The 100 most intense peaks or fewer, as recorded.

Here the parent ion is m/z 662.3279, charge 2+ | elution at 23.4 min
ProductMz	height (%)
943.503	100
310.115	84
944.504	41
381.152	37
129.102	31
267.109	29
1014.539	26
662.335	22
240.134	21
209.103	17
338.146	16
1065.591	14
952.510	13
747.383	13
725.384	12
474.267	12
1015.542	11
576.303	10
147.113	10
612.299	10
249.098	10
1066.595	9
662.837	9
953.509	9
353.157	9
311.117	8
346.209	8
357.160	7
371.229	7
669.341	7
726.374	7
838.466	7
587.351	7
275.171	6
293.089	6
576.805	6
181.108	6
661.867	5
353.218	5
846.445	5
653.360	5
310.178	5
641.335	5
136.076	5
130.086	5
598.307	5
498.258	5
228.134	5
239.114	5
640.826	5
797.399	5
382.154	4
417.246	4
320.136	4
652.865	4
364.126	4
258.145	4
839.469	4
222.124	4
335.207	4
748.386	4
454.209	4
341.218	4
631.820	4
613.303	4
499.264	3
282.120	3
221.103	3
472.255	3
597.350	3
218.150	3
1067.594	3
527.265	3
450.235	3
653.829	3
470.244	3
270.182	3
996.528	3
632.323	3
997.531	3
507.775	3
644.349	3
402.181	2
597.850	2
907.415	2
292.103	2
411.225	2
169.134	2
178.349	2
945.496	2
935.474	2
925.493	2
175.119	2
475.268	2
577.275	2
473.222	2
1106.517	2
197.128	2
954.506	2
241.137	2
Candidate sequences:
1. [Carbamyl]-EHAPVC[Carbamidomethyl]LGAAGAK - very likely, 90%
Calculated monoisotopic mass: 1322.6401 Da; Error: +0.9 ppm; Intensity explained: 59%; Bonds covered: 12 of 12; Precursor neutral mass: 1322.641 Da; Order taken from the database: none
Marked peaks: 147.113 = y1 | 218.150 = y2 | 275.171 = y3 | 346.209 = y4 | 417.246 = y5 | 474.267 = y6 | 587.351 = y7 | 747.383 = y8 | 846.445 = y9 | 943.503 = y10 | 472.255 = y10^2 | 1014.539 = y11 | 507.775 = y11^2 | 576.303 = y12^2 | 310.115 = b2 | 381.152 = b3 | 577.275 = b5 | 907.415 = b8 | 454.209 = b8^2 | 129.102 = y1-H2O | 130.086 = y1-NH3 | 258.145 = y3-NH3 | 292.103 = b2-H2O | 282.120 = a2 | 353.157 = a3 | 169.134 = int PV-CO | 181.108 = int HA-CO | 197.128 = int PV | 209.103 = int HA | 357.160 = int PVC[Carbamidomethyl] | 402.181 = int C[Carbamidomethyl]LGA | 470.244 = int PVC[Carbamidomethyl]L | 527.265 = int PVC[Carbamidomethyl]LG | 598.307 = int PVC[Carbamidomethyl]LGA | 311.117 = b2 isotope | 382.154 = b3 isotope | 475.268 = y6 isotope | 576.805 = y12^2 isotope | 748.386 = y8 isotope | 944.504 = y10 isotope | 1015.542 = y11 isotope

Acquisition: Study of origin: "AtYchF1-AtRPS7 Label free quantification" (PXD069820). Species sampled: Arabidopsis thaliana. Sample conditions: material: whole seedlings; time: 11 days old. Protein cleavage by trypsin. Acquisition: HCD on Orbitrap Fusion Lumos.